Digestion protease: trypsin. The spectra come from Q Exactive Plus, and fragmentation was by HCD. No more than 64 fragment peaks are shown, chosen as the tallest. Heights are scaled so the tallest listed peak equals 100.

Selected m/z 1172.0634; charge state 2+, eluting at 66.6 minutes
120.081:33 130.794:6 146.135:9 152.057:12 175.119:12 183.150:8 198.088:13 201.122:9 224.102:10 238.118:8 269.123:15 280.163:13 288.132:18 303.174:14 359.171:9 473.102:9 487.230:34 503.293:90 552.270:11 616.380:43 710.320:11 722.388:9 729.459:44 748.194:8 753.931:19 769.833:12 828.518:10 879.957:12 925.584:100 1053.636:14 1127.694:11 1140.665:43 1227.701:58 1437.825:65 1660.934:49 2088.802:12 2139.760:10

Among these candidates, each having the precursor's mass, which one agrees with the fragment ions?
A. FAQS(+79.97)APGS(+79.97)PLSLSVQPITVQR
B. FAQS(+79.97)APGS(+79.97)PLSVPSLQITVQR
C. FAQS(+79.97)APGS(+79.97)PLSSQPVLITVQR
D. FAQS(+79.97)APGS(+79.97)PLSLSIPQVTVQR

Selected: C, FAQS(+79.97)APGS(+79.97)PLSSQPVLITVQR.

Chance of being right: 98%
Labelled peaks:
120.08: F immonium
175.12: y_1
201.12: internal LS
303.17: y_2
487.23: b_5-98
503.29: y_4
616.38: y_5
729.46: y_6
753.93: y_14-98^2+
828.52: y_7
879.96: y_16^2+
925.58: y_8
1053.64: y_9
1140.67: y_10
1227.70: y_11
1437.83: y_13
1660.93: y_16-98